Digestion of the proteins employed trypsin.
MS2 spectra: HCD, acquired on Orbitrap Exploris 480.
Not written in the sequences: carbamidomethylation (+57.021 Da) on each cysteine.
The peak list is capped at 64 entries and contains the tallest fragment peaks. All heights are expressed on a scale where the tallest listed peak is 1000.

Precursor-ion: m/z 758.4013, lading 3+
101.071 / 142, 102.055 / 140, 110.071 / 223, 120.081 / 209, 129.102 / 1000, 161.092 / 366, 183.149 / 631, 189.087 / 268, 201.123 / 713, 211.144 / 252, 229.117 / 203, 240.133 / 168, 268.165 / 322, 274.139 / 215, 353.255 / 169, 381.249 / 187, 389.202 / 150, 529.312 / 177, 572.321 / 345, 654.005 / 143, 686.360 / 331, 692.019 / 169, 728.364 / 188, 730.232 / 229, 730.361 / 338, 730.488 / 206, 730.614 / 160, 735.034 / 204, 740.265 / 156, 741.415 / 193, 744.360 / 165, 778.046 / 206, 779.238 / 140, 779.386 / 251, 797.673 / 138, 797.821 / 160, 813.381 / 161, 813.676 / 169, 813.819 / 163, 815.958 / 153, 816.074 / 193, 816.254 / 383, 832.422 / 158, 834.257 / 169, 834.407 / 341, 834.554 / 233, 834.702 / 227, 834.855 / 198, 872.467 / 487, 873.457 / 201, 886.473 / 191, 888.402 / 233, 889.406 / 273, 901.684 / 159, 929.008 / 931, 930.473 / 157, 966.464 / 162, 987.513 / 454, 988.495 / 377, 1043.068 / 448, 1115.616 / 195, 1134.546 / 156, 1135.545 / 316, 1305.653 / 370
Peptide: TSN(deam)ILSDVVDLKTSLPEWVR (85%)
PTMs: deamidation on N3
Molecular formula: C101H165N25O34
Intensity explained: 23%
Bond coverage: 8 of 19
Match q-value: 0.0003
Order not shown by the fragments: T1-S2, N3-I4, S6-V9, D10-L11, S14-L15, P16-R20
Assigned peaks: imm. E (102.055), a2+ (161.092), b2+ (189.087), y5+ (686.360), y15++ (872.467), y7+ (886.473), y16++ (929.008), b9+ (930.473), y8+ (987.513), y18++ (1043.068), y9+ (1115.616)